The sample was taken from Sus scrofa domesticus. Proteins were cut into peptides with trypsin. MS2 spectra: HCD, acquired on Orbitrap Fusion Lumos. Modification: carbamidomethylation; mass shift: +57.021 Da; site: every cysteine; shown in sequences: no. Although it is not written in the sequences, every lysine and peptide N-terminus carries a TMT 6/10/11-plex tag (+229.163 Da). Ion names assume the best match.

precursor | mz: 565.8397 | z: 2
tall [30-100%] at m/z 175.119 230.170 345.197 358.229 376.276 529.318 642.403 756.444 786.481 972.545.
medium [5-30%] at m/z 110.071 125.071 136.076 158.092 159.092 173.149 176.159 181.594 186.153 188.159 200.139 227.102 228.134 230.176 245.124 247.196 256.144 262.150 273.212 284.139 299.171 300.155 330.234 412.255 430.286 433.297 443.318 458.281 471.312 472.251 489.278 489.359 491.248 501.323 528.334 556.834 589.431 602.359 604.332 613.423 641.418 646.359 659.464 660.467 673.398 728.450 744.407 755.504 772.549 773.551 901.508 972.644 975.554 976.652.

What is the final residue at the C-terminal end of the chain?
The residue is arginine (R).

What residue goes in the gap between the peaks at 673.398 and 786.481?
The distance between the peaks is 113.083, which fits the residue mass of leucine or isoleucine (L/I), 113.084.

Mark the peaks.
cleaved tag 230.170, b3 529.318, b5 756.444, y7 786.481, y1 175.119, b1 345.197, b4 642.403, b2 458.281, y2-NH3 245.124, y6 673.398, y1-NH3 158.092, precursor-H2O++ 556.834, a5 728.450, a2 430.286, int(AIN) 299.171, y5 602.359, y4-NH3 472.251, y2 262.150, int(IAIN) 412.255, y4 489.278, a3 501.323

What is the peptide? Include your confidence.
DIAINISR
Assignment confidence: secure